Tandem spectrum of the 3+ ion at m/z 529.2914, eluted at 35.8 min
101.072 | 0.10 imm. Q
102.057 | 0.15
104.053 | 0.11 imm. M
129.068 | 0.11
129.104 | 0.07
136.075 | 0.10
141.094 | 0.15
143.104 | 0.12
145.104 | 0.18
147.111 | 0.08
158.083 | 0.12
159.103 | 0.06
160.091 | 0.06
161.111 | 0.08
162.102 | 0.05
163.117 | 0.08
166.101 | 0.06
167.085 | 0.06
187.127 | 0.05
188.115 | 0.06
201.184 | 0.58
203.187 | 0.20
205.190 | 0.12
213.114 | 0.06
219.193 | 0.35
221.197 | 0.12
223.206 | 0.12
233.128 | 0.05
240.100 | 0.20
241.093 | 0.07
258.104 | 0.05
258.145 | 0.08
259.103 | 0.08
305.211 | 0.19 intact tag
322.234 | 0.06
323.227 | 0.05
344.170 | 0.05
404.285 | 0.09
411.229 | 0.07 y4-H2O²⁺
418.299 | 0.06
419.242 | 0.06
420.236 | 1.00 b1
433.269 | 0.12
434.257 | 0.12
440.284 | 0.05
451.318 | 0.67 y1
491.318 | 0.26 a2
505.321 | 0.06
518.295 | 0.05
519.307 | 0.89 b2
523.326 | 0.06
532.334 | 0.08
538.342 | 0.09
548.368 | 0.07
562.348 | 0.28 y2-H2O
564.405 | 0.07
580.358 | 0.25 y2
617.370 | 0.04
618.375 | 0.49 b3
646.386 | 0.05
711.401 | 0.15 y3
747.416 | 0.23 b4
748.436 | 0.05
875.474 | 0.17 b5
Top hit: [iTRAQ8plex]-DVVEQMEK[iTRAQ8plex] - highly likely, 90%
Molecular formula: C54[13C]14H116N16[15N]2O22S
Calculated mass: 1584.8643 Da
Backbone bonds with an ion: 7 of 7
Source protein: Kinectin (KTN1, Q86UP2)
Protein positions: 728-735
Species: Homo sapiens
Neutral mass: 1584.852 Da

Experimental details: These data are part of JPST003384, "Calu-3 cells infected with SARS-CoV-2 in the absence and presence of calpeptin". The analysed material came from Homo sapiens. The study examines how the proteome of the human lung adenocarcinoma cell line Calu-3 changes on SARS-CoV-2 infection. Infection was done with and without calpeptin, a cysteine protease inhibitor that acts on the viral protease Mpro and on host cathepsin L and calpain. Each sample was fractionated, apparently by cation exchange, and the fractions were analysed by LC-MS/MS. Cell lysate proteins digested and fractionated (apparently cation exchange, CEX fractions); 85 min LC gradient on a TripleTOF 5600. Sample conditions: strain: Calu-3; material: cells. Peptides were generated by digestion with trypsin. The experiment used TripleTOF 5600 as its mass spectrometer.